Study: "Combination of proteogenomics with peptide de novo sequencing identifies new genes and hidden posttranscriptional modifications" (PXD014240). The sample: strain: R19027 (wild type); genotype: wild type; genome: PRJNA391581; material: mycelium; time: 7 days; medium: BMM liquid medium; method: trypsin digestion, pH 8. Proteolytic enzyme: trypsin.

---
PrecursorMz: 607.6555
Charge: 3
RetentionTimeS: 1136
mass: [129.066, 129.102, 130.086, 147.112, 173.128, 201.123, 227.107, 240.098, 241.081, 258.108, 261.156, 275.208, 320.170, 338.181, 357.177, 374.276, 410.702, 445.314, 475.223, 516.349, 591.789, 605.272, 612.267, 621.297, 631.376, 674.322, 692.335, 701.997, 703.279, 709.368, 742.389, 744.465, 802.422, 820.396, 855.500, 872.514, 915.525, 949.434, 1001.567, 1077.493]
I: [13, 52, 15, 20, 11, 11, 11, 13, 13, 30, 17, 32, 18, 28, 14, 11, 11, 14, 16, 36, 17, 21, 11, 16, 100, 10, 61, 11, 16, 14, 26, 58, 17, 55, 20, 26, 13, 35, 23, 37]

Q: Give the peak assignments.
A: y1 +K (147.11), y2 +K (275.21), y3 +V (374.28), y4 +A (445.31), y5 +A (516.35), y6 +D (631.38), y7 +I (744.47), y8 +Q (872.51), y9 +E (1001.57), y14++ (742.39), b2 +LS (201.12), b3 +H (338.18), b6 +PEG (621.30), b7 +A (692.34), b8 +Q (820.40), b8++ (410.70), b9 +E (949.43), b9++ (475.22), b10 +Q (1077.49), y1-H2O (129.10), y1-NH3 (130.09), y8-NH3 (855.50), b3-H2O (320.17), b7-H2O (674.32), a2 (173.13), int. GA (129.07), int. QE-H2O (240.10), int. QE (258.11), int. QID (357.18)

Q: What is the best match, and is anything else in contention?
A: LSHPEGAQEQIDAAVKK
Match probability: 0.99

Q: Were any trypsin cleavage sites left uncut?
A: Missed after K16; count 1.